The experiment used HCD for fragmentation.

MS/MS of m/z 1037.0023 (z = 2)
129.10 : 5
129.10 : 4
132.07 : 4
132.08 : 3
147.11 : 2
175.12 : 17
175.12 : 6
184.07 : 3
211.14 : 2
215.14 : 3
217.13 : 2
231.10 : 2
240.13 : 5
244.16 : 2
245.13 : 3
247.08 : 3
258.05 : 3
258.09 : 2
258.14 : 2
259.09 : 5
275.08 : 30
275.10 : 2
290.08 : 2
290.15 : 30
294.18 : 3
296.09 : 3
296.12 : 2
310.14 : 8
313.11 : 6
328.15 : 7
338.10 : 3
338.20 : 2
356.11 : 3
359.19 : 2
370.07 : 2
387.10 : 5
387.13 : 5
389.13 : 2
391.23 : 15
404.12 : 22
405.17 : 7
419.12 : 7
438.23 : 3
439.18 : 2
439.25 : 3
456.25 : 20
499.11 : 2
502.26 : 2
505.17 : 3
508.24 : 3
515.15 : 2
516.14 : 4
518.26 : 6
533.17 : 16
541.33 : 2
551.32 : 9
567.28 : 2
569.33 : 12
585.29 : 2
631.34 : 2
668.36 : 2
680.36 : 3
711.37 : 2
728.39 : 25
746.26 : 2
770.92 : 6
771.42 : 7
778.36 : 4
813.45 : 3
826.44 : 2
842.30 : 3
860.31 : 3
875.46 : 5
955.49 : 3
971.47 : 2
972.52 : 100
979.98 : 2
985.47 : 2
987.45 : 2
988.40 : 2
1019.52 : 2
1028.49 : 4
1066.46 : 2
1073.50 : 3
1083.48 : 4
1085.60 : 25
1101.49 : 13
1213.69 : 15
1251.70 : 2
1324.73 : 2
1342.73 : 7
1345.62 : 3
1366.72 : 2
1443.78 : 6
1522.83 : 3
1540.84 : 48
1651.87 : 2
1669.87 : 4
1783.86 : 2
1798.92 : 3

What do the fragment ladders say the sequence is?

Since the precursor at m/z 1037.0023 has charge 2+, its neutral mass is 2071.990 Da.

y series, C-terminal end first, starting from the mass of water plus a proton (19.018):
y1 175.12: +156.10 = R
y2 290.15: +115.03 = D
y3 405.17: +115.02 = D
y4 518.26: +113.09 = L/I
y5 631.34: +113.08 = L/I
y6 728.39: +97.05 = P
y7 875.46: +147.07 = F
y8 972.52: +97.06 = P
y9 1085.60: +113.08 = L/I
y10 1213.69: +128.09 = K
y11 1342.73: +129.04 = E
y12 1443.78: +101.05 = T
y13 1540.84: +97.06 = P
y14 1669.87: +129.03 = E
y15 1798.92: +129.05 = E
Delta mass, final y ion to intact peptide (MH+): 274.08 = perhaps C(+57.02) + N (order unknown)

b series, read from the N-terminus, starting from a proton (1.007):
b2 275.08: +274.07 = perhaps C(+57.02) + N (order unknown)
b3 404.12: +129.04 = E
b4 533.17: +129.05 = E
b ion 860.31: +327.14 = a gap, not read here
b ion 988.40: +128.09 = K
b ion 1101.49: +113.09 = L/I
b ion 1345.62: +244.13 = perhaps F + P, or L/I + M (order unknown)
b ion 1783.86: +438.24 = a gap, not read here
Remainder from the last b ion to MH+ minus water: 271.13 = perhaps D + R (order unknown)

Result: <gap 274.07>EEPTEKLPFPLLDDR, incomplete where a mass is shown. Read L as L or I.

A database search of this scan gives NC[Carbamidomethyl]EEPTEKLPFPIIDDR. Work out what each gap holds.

274.07 = NC[Carbamidomethyl] (calculated 274.074)
Total: 2071.988 Da calculated, 2071.990 Da from the precursor.

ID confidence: near certain, 99%
Fragment matches: 175.12 y1 | 290.15 y2 | 405.17 y3 | 518.26 y4 | 631.34 y5 | 728.39 y6 | 875.46 y7 | 972.52 y8 | 1085.60 y9 | 1213.69 y10 | 1342.73 y11 | 1443.78 y12 | 1540.84 y13 | 770.92 y13++ | 1669.87 y14 | 1798.92 y15 | 979.98 y16++ | 275.08 b2 | 404.12 b3 | 533.17 b4 | 860.31 b7 | 988.40 b8 | 1101.49 b9 | 1345.62 b11 | 1783.86 b15 | 711.37 y6-NH3 | 955.49 y8-NH3 | 1324.73 y11-H2O | 1522.83 y13-H2O | 1651.87 y14-H2O | 826.44 y14-H2O++ | 971.47 y16-NH3++ | 258.05 b2-NH3 | 387.10 b3-NH3 | 515.15 b4-H2O | 516.14 b4-NH3 | 842.30 b7-H2O | 1083.48 b9-H2O | 247.08 a2 | 505.17 a4 | 1073.50 a9 | 1028.49 prec-NH3++ | 217.13 int(PF-CO) | 231.10 int(TE) | 240.13 int(EK-H2O) | 245.13 int(PF) | 258.14 int(EK) | 259.09 int(EE) | 290.08 int(C[Carbamidomethyl]E) | 310.14 int(EPT-H2O) | 328.15 int(EPT) | 359.19 int(TEK) | 419.12 int(C[Carbamidomethyl]EE) | 439.25 int(PIID) | 456.25 int(PTEK) | 569.33 int(PTEKL) | 771.42 y13++ isotope